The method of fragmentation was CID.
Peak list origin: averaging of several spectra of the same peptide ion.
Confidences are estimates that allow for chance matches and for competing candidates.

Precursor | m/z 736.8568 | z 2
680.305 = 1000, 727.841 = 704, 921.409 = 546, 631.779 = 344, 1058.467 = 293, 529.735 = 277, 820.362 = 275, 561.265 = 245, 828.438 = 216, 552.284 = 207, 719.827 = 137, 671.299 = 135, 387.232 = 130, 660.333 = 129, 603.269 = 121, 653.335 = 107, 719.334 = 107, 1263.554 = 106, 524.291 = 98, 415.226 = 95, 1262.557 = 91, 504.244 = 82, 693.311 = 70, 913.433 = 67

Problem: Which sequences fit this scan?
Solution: LPGFHTC[+57.0215]VGSGGQR (high, 99%)

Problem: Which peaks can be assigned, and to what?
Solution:
a4	387.232
b4	415.226
y5	504.244
a5	524.291
y10 2+	529.735
b5	552.284
y6	561.265
y11 2+	603.269
y12 2+	631.779
b6	653.335
y7	660.333
y13-H2O 2+	671.299
y13 2+	680.305
precursor-H2O 2+	727.841
y8	820.362
y9	921.409
y10	1058.467
y12	1262.557
y12 iso1	1263.554

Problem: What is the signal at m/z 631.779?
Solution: The peak at m/z 631.779 is the ion y12 2+, which here means the last 12 residues (GFHTCVGSGGQR), charge 2+.

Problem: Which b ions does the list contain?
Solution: b4, b5 and b6.